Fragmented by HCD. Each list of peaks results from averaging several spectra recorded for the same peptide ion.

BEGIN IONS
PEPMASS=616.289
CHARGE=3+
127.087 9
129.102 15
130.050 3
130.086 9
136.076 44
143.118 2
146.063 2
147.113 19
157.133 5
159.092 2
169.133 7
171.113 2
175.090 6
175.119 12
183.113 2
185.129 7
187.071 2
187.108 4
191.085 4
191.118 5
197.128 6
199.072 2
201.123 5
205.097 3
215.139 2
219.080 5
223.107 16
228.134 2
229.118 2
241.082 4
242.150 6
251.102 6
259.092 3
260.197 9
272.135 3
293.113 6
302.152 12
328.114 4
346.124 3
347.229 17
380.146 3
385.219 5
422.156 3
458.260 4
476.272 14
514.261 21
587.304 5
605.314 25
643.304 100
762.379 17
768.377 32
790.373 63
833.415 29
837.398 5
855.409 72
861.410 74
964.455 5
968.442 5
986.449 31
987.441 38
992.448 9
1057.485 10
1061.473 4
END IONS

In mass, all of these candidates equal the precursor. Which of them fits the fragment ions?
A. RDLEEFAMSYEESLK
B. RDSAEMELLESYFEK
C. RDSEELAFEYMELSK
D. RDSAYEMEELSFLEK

A, which is RDLEEFAMSYEESLK. Tally of matched b and y ions: 16 for A, 2 for B, 4 for C and 2 for D.

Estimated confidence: 0.99
Peak assignments: 147.113 -> y1 +K, 260.197 -> y2 +L, 347.229 -> y3 +S, 476.272 -> y4 +E, 605.314 -> y5 +E, 768.377 -> y6 +Y, 855.409 -> y7 +S, 986.449 -> y8 +M, 1057.485 -> y9 +A, 272.135 -> b2 +RD, 385.219 -> b3 +L, 514.261 -> b4 +E, 643.304 -> b5 +E, 790.373 -> b6 +F, 861.410 -> b7 +A, 992.448 -> b8 +M, 129.102 -> y1-H2O, 130.086 -> y1-NH3, 458.260 -> y4-H2O, 587.304 -> y5-H2O, 837.398 -> y7-H2O, 968.442 -> y8-H2O, 1061.473 -> b9-H2O, 762.379 -> a6, 833.415 -> a7, 964.455 -> a8, 183.113 -> int(SL-H2O), 191.085 -> int(MS-CO), 201.123 -> int(SL), 219.080 -> int(MS), 223.107 -> int(SY-CO), 229.118 -> int(DL), 241.082 -> int(EE-H2O), 251.102 -> int(SY), 259.092 -> int(EE), 293.113 -> int(YE), 328.114 -> int(EES-H2O), 346.124 -> int(EES), 380.146 -> int(SYE), 422.156 -> int(YEE), 136.076 -> imm(Y), 987.441 -> y8+i